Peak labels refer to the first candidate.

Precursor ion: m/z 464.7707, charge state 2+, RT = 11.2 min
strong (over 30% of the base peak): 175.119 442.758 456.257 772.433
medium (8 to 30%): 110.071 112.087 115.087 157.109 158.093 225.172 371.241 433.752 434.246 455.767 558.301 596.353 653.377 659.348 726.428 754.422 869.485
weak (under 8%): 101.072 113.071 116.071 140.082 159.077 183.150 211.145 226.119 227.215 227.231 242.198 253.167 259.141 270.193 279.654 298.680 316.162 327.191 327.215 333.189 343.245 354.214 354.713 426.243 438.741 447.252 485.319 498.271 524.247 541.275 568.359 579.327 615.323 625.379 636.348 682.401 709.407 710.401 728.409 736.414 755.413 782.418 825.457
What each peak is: {"175.119": "y1 +R", "333.189": "y3 +GT", "558.301": "y5 +PQ", "279.654": "y5 2+", "659.348": "y6 +T", "772.433": "y7 +L", "270.193": "b2 +RL", "371.241": "b3 +T", "596.353": "b5 +PQ", "298.680": "b5 2+", "653.377": "b6 +G", "327.191": "b6 2+", "754.422": "b7 +T", "157.109": "y1-H2O", "158.093": "y1-NH3", "259.141": "y2-NH3", "316.162": "y3-NH3", "541.275": "y5-NH3", "755.413": "y7-NH3", "253.167": "b2-NH3", "354.214": "b3-NH3", "579.327": "b5-NH3", "636.348": "b6-NH3", "736.414": "b7-H2O", "242.198": "a2", "343.245": "a3", "568.359": "a5", "625.379": "a6", "726.428": "a7", "455.767": "parent-H2O 2+", "456.257": "parent-NH3 2+", "159.077": "internal-GT", "226.119": "internal-PQ", "101.072": "immonium Q", "112.087": "immonium R-NH3"}
Assignment: RLTPQGTR
Estimated confidence: 0.99
Modified residues: none | Chemical formula: C38H69N15O12 | Theoretical neutral mass: 927.5250 Da | Precursor error: +2.0 ppm | Cleavages seen: 6 of 7 | Order not fixed by the main ion series: P4-Q5

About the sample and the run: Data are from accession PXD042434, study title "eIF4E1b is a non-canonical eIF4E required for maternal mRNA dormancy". Organism: Danio rerio. Digestion protease: trypsin. Method used for fragmentation: HCD.